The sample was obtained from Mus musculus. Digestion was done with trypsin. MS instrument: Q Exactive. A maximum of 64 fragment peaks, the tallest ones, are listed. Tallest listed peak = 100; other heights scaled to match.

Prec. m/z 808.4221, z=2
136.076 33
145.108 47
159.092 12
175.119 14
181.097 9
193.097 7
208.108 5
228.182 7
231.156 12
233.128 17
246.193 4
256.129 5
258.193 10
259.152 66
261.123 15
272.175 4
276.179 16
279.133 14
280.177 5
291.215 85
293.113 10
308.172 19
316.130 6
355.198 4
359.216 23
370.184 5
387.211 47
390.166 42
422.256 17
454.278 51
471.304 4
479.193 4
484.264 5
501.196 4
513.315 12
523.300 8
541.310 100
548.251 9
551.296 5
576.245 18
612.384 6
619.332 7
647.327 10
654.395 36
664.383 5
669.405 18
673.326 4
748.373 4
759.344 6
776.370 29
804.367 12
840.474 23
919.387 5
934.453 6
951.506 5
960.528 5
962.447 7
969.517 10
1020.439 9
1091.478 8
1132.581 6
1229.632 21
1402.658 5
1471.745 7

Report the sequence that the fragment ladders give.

The precursor ion (m/z 808.4221, charge 2+) has a neutral mass of 1614.830 Da.

Stepping through the y ions from the C-terminus, beginning from water plus a proton (19.018):
y1 291.215: +272.197 = K(+144.10)
y2 454.278: +163.063 = Y
y3 541.310: +87.032 = S
y4 654.395: +113.085 = L/I
y5 840.474: +186.079 = W
y6 969.517: +129.043 = E
y7 1132.581: +163.064 = Y
y8 1229.632: +97.051 = P
Subtract the last y ion from the whole peptide (MH+): 386.20 = tentatively N + Q, after taking off the terminal +144.10, order unknown

b series, read from the N-terminus, starting from a proton (1.007):
b1 259.152: +258.145 = N with the terminal +144.10
b2 387.211: +128.059 = Q
b3 484.264: +97.053 = P
b4 647.327: +163.063 = Y
b5 776.370: +129.043 = E
b6 962.447: +186.077 = W

The matched peptide reads (+144.10)-NQPYEWISYK(+144.10) and has a calculated mass of 1614.829 Da. The steps do not tell L from I, so the letters chosen there are not shown by the ladders.

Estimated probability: 99%
Fragment annotation: imm. Y at 136.076; intact tag at 145.108; imm. W at 159.092; a1 at 231.156; internal PY-CO at 233.128; b1 at 259.152; internal PY at 261.123; y1 at 291.215; internal YE at 293.113; internal EW at 316.130; a2 at 359.216; b2-NH3 at 370.184; b2 at 387.211; internal PYE at 390.166; y2 at 454.278; internal YEW at 479.193; b3 at 484.264; y3-H2O at 523.300; y3 at 541.310; internal PYEW at 576.245; a4 at 619.332; b4 at 647.327; y4 at 654.395; a5 at 748.373; b5-NH3 at 759.344; b5 at 776.370; y5 at 840.474; a6 at 934.453; y6-H2O at 951.506; b6 at 962.447; y6 at 969.517; y7 at 1132.581; y8 at 1229.632